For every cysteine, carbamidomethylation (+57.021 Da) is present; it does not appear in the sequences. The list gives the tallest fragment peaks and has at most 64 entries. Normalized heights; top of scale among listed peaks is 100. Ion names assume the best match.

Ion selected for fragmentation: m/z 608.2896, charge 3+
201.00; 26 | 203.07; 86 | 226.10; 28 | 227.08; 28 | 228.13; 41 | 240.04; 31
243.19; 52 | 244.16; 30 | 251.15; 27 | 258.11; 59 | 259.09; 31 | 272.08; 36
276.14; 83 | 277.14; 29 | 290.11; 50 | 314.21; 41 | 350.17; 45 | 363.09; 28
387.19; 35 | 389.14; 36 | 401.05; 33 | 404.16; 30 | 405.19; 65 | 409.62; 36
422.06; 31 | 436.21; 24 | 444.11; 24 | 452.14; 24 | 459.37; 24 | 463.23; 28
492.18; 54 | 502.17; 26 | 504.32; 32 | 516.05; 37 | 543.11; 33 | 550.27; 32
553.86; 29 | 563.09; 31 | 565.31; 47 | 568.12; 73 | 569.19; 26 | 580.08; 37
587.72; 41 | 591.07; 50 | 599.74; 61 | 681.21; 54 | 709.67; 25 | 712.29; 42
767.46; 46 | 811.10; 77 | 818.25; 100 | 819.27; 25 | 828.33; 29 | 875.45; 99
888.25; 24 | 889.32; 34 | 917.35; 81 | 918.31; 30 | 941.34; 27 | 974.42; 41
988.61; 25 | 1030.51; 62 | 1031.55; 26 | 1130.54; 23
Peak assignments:
818.25,y6
203.07,b2
276.14,y2
917.35,y7
811.10,y13^2
568.12,y4
405.19,y3 or b4
1030.51,y8
681.21,y5
290.11,b3
565.31,y9^2 or b5
767.46,y12^2
516.05,y8^2
918.31,y7+i
569.19,y4+i
1031.55,y8+i
819.27,y6+i
709.67,y11^2 or b12^2
888.25,b8-H2O
459.37,y7^2
Best hit: TTSDCEVIVHLYEEK
Posterior probability: 0.99
Mods: only the fixed ones
Chemical formula: C78H123N19O29S
Theoretical neutral mass: 1821.8455 Da
Error: +0.8 ppm
Explained intensity: 40%
Cleavages seen: 8 of 14
Source protein: Asparagine synthetase [glutamine-hydrolyzing] 2 (asnH, P42113)
Order not fixed by the main ion series: D4-V7, Y12-E13, E14-K15

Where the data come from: This one is from Bacillus subtilis subsp. subtilis NCIB 3610 = ATCC 6051 = DSM 10. Conditions of this sample: strain: NCIB 3610; material: pellicle biofilm cells; time: 28 h. The peptides result from digestion with trypsin. How were the ions fragmented? By HCD. Low-resolution MS/MS; allow 0.5 m/z on fragment masses.